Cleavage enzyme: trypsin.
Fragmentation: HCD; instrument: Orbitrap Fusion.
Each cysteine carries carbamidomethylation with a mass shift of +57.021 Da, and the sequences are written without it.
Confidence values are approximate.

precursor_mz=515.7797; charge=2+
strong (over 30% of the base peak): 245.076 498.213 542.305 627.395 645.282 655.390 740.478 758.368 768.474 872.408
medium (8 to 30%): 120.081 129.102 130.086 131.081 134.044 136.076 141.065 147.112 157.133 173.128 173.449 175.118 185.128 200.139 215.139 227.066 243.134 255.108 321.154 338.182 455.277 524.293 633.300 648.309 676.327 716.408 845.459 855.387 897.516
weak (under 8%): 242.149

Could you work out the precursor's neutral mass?
Multiplying (m/z − 1.00728) by 2 gives a neutral mass of 1029.545 Da.

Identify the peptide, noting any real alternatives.
RALNSILED
Match probability: 0.99

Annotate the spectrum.
134.044 y1, 455.277 b4, 542.305 b5, 655.390 b6, 768.474 b7, 897.516 b8, 245.076 y2-H2O, 524.293 b5-H2O, 627.395 a6, 740.478 a7

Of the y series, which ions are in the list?
y1.